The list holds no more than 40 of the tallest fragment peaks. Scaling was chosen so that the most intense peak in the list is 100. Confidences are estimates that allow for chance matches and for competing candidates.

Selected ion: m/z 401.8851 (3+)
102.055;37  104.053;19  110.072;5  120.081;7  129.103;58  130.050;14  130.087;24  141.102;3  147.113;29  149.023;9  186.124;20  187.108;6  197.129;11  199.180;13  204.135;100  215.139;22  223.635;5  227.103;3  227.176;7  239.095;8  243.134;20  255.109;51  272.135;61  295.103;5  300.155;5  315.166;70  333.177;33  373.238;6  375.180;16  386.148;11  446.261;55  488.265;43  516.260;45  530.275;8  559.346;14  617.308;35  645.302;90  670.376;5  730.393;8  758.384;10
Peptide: DRMLEILEGK
Estimated confidence: high
Modified residues: none
Formula: C51H90N14O17S
Calculated mass: 1202.6329 Da
Precursor mass error: +0.5 ppm
Intensity explained: 93%
Bond coverage: 7 of 9
From protein: Eukaryotic translation initiation factor 4 gamma 2 (Eif4g2, Q62448)
Position in protein: 712-721
Protein's organism: Mus musculus
Neutral mass: 1202.633 Da
Residues the ladder does not order: D1-R2, M3-L4
Matched peaks: y2 = 204.135 | b5 = 645.302 | y3-H2O = 315.166 | b2 = 272.135 | y1-H2O = 129.103 | y4 = 446.261 | b2-NH3 = 255.109 | b4 = 516.260 | a4 = 488.265 | immonium E = 102.055 | a5 = 617.308 | y3 = 333.177 | y1 = 147.113 | y1-NH3 = 130.087 | internal LE-CO = 215.139 | internal LE = 243.134 | y2-H2O = 186.124 | immonium M = 104.053 | a3 = 375.180 | y5 = 559.346 | internal IL-CO = 199.180 | b3-NH3 = 386.148 | b6 = 758.384 | internal RMLE = 530.275 | a6 = 730.393 | internal IL = 227.176 | y2-NH3 = 187.108 | internal LEG = 300.155 | y4(2+) = 223.635 | y6-H2O = 670.376

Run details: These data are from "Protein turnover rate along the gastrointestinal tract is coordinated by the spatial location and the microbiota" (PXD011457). The analysed material came from Mus musculus. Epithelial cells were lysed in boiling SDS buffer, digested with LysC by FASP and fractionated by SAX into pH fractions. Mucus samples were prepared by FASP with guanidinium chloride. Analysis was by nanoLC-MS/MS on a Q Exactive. The peptide ions were fragmented by HCD.